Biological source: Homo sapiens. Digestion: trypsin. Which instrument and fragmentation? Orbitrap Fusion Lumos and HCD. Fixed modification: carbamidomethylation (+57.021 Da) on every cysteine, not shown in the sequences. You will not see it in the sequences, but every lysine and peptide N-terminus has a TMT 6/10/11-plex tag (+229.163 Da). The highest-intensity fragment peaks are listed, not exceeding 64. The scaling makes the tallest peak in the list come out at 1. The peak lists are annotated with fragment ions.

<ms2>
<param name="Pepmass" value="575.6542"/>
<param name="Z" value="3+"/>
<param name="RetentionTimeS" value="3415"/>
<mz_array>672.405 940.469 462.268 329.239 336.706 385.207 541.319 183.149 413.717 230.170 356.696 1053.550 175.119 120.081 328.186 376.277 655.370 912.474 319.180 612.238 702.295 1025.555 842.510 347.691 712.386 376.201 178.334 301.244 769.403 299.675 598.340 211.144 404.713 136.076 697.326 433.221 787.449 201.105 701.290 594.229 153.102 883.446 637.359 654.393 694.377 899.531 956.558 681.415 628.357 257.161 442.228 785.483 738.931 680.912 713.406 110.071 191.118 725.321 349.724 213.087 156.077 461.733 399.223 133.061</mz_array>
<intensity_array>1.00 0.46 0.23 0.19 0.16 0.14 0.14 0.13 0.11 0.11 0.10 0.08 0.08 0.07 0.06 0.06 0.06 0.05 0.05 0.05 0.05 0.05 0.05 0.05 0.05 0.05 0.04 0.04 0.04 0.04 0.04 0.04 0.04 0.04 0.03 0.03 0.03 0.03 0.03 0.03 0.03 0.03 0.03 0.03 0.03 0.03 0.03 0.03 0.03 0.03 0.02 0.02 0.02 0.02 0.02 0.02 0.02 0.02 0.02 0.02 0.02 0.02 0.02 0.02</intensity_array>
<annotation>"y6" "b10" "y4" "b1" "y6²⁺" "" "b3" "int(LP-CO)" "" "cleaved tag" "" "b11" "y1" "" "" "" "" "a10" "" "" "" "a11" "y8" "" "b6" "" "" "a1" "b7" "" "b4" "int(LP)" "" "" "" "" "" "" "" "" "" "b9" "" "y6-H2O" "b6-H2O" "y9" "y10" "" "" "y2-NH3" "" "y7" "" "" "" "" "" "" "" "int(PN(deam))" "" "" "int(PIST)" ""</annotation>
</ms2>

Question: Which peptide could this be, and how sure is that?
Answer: VPN(deam)GGGGGGGLPISTVR
Chance of being right: 0.98
Next best: none close